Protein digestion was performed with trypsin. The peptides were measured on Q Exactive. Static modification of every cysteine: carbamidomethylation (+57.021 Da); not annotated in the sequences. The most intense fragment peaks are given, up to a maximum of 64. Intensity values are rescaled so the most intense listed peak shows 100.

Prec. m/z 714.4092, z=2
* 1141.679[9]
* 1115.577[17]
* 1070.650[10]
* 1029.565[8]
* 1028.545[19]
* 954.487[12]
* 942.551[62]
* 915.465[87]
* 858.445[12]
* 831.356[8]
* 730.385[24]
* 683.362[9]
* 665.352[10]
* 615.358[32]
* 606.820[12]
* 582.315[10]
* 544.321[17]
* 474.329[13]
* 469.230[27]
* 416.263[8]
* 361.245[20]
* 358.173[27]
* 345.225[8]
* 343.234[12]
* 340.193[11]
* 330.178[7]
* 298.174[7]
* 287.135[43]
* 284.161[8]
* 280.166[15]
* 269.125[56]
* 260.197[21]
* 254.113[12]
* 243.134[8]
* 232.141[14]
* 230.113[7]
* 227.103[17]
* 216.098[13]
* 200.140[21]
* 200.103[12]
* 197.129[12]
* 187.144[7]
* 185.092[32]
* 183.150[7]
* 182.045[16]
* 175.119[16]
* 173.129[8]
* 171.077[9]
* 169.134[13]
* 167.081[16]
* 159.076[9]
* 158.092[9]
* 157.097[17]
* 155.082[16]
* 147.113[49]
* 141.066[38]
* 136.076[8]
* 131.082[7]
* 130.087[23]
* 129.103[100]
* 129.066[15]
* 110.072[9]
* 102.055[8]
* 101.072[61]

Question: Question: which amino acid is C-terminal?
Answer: Residue: lysine (K).

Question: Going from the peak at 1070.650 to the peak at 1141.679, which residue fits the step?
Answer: It works out to 71.029, which fits alanine (A) (residue mass 71.037).

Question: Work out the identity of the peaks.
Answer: y1 147.113 | y2 260.197 | y3 361.245 | y4 474.329 | y8 942.551 | y9 1070.650 | y10 1141.679 | b2 159.076 | b3 287.135 | b4 358.173 | b9 954.487 | y1-18 129.103 | y1-17 130.087 | y3-18 343.234 | b2-18 141.066 | b3-18 269.125 | a2 131.082 | a4 330.178 | internal PELE 469.230 | internal PELEI 582.315 | internal PELEIT 683.362 | imm(Q) 101.072 | imm(E) 102.055

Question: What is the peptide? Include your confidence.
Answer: GTQAKPELEITLK
Est. probability: 0.99